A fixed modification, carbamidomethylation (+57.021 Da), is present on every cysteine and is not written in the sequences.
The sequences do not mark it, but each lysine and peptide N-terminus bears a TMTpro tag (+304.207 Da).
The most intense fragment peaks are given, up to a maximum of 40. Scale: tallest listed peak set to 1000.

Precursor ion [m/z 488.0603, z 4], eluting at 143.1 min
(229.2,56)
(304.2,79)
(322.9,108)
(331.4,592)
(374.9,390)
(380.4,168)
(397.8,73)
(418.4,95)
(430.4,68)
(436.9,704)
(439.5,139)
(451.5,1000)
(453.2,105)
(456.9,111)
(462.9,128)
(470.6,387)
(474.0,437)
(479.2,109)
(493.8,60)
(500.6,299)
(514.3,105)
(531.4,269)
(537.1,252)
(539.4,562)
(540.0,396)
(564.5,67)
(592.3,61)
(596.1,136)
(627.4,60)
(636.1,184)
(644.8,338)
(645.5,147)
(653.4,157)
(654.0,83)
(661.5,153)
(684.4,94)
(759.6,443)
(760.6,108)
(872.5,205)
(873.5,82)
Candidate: IILDLISESPIK
Chance of being right: 99%
PTMs: only the fixed ones | Monoisotopic mass: 1948.2106 Da | Bonds covered: 11 of 11 | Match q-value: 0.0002 | From protein: Heterogeneous nuclear ribonucleoprotein K (Hnrnpk, P61979) | Protein positions: 208-219 | Protein's organism: Mus musculus | Neutral mass: 1948.212 Da | Order not shown by the fragments: none
Annotation: 331.4: y3 2+, 374.9: y4 2+, 418.4: b1, 439.5: y5 2+, 451.5: y1, 493.8: b6 2+, 531.4: b2, 537.1: b7 2+, 539.4: y7 2+, 564.5: y2, 592.3: b8-H2O 2+, 596.1: y8 2+, 636.1: b9-H2O 2+, 653.4: y9 2+, 661.5: y3, 759.6: b4, 760.6: b4 isotope, 872.5: b5, 873.5: b5 isotope

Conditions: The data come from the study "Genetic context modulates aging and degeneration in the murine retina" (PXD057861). The origin of the sample is Mus musculus. Sample details: material: retina; mixed conditions: nine mouse strains at 4, 12 and 18 months, both sexes, plus pooled carrier channel. Proteolytic enzyme: trypsin. These are CID spectra acquired on Orbitrap Eclipse. The fragment scans are low resolution (about ±0.5 m/z).